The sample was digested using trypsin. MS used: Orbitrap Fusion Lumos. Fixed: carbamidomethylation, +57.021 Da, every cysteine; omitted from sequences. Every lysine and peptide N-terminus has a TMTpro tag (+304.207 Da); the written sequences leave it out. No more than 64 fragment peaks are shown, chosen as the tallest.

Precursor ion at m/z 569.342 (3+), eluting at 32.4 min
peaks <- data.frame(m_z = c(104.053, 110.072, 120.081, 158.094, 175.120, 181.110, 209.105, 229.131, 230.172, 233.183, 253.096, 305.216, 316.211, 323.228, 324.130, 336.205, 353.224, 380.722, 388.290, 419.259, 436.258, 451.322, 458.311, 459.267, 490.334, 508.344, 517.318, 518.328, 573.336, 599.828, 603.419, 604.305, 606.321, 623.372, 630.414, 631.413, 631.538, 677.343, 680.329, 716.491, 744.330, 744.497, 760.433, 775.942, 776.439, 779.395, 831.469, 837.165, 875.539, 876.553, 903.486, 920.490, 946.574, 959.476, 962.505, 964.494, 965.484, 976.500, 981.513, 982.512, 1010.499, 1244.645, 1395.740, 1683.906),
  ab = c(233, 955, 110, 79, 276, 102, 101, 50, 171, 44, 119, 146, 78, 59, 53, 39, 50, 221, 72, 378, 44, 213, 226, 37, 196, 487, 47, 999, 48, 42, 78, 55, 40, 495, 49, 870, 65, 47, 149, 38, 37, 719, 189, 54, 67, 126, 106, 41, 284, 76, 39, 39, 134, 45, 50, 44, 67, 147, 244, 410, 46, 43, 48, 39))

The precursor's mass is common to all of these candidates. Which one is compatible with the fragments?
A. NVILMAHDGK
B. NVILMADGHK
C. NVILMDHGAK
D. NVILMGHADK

A. b and y ions with a match: 13 for A, 11 for B, 8 for C and 8 for D.

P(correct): 90%
Peak labels: imm(M) 104.053, imm(H) 110.072, internal-AH-28 181.110, internal-AH 209.105, internal-HD 253.096, tag ion 305.216, internal-AHD 324.130, y_4(2+) 380.722, b_1 419.259, y_1 451.322, a_2 490.334, y_2 508.344, b_2 518.328, a_3 603.419, y_3 623.372, b_3 631.413, b_4 744.497, y_4 760.433, y_5 831.469, b_5 875.539, b_6 946.574, y_6 962.505